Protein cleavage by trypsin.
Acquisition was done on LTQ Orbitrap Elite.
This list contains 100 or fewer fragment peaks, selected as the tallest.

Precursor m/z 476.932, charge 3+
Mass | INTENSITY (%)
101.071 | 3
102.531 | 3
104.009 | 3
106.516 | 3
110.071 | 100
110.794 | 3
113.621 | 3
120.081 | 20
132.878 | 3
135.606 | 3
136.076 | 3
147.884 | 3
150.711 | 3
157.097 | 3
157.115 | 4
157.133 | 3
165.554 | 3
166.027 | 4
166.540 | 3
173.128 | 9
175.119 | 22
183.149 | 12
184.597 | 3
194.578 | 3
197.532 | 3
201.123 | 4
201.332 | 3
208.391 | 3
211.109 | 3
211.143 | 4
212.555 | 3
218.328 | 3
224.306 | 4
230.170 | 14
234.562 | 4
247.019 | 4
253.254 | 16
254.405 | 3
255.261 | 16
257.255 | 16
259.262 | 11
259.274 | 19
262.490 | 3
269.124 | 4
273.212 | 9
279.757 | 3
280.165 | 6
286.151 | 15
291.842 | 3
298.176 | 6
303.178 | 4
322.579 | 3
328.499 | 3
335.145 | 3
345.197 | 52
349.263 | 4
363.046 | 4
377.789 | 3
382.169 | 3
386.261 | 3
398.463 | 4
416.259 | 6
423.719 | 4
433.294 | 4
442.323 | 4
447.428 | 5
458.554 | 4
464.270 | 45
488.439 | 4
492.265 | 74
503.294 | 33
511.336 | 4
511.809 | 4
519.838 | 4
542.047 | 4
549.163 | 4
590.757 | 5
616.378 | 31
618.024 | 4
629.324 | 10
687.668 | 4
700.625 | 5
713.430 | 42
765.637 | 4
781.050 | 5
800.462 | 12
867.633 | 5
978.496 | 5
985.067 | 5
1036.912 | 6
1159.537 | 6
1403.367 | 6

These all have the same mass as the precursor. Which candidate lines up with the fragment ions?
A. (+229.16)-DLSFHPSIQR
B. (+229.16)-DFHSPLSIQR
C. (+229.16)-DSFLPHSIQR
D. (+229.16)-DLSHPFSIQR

Best fit: B

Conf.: 99%
Peak identities: {"imm Q": 101.07, "imm H": 110.07, "imm F": 120.08, "LS-CO internal": 173.13, "y1": 175.12, "PL-CO internal": 183.15, "LS internal": 201.12, "PL internal": 211.14, "intact tag": 230.17, "SPL-H2O internal": 280.17, "y2-NH3": 286.15, "SPL internal": 298.18, "y2": 303.18, "b1": 345.20, "y3": 416.26, "a2": 464.27, "b2": 492.27, "y4": 503.29, "y5": 616.38, "b3": 629.32, "y6": 713.43, "y7": 800.46}